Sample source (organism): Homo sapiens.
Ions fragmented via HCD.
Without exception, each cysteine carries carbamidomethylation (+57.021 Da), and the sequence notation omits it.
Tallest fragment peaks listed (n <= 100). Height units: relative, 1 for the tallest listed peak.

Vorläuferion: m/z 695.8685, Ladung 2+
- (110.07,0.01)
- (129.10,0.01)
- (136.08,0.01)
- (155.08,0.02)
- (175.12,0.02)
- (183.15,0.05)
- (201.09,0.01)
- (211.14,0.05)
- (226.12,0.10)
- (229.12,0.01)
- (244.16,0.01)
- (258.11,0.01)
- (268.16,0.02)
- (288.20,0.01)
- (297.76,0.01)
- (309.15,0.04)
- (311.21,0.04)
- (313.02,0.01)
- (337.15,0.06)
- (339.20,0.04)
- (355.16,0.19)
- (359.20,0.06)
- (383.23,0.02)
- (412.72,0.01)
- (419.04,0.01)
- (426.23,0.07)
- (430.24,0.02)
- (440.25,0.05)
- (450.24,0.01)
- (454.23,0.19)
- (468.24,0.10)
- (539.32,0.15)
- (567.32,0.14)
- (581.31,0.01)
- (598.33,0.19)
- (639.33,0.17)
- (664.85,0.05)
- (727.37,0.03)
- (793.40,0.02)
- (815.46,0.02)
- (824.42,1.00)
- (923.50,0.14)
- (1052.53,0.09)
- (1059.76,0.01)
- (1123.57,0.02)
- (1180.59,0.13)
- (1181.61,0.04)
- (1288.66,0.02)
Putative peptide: LPGAEVPEPAAPSR
Reliability: firm
Lower-ranked matches: none in contention
Modifications: none; Chemical formula: C61H99N17O20; Mass error: -2.0 ppm; Protein: Transcription factor SOX-2 (SOX2, P48431); Position in protein: 278-291; Species: Homo sapiens
Fragment annotation:
  155.08 PG internal
  175.12 y1
  183.15 a2
  201.09 AE internal
  211.14 b2
  226.12 PGA internal
  229.12 EV internal
  258.11 GAE internal
  268.16 b3
  311.21 a4
  339.20 b4
  355.16 PGAE internal
  359.20 y3
  412.72 y8++
  430.24 y4
  440.25 a5
  450.24 b5-H2O
  454.23 PGAEV internal
  468.24 b5
  539.32 a6
  567.32 b6
  581.31 y6-NH3
  598.33 y6
  639.33 y13++
  727.37 y7
  793.40 b8
  824.42 y8
  923.50 y9
  1052.53 y10
  1123.57 y11
  1180.59 y12